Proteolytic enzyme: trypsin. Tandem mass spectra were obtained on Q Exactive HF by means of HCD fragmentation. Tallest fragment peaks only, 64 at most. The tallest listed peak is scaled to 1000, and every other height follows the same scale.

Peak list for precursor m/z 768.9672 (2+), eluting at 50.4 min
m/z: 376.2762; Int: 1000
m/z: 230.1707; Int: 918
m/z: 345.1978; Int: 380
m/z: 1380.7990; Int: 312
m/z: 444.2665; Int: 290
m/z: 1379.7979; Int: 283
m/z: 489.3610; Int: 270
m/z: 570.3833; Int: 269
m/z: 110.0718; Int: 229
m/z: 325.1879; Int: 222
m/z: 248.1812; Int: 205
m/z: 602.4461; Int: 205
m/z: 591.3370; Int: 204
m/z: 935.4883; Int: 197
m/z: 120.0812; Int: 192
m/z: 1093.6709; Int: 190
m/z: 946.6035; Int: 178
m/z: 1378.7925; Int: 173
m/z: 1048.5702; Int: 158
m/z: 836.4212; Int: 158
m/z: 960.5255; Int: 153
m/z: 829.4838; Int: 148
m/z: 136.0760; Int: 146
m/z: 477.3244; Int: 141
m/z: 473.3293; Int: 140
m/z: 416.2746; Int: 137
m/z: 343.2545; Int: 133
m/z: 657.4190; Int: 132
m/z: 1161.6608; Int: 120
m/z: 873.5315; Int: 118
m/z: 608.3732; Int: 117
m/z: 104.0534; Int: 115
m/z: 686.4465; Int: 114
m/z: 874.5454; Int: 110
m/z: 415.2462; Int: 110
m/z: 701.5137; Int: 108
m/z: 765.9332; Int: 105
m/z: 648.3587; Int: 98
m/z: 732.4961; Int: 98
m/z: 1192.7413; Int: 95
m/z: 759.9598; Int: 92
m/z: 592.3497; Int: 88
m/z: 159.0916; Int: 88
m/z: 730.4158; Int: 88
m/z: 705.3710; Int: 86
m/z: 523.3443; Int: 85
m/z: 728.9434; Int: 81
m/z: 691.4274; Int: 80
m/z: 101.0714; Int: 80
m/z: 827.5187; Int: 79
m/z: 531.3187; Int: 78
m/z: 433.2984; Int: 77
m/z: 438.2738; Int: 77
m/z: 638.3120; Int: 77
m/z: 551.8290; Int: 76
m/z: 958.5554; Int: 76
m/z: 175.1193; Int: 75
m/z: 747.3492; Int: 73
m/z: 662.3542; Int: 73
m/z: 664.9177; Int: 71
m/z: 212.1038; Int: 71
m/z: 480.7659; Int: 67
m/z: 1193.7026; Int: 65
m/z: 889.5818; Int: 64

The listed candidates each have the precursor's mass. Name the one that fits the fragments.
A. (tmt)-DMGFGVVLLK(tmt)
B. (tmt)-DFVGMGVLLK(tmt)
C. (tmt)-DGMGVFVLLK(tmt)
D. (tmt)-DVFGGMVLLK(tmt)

D, peptide (tmt)-DVFGGMVLLK(tmt). Count the b and y ions that match: 10 for A, 15 for B, 10 for C and 17 for D.

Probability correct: 0.99
Interpreted peaks: immonium M (104.0534) | immonium F (120.0812) | whole tag (230.1707) | b1 (345.1978) | y1 (376.2762) | a2 (416.2746) | b2 (444.2665) | y2 (489.3610) | b3 (591.3370) | y3 (602.4461) | b4 (648.3587) | y4 (701.5137) | b5 (705.3710) | parent-H2O 2+ (759.9598) | b6 (836.4212) | y6 (889.5818) | b7 (935.4883) | y7 (946.6035) | b8 (1048.5702) | y8 (1093.6709) | b9 (1161.6608) | y9 (1192.7413)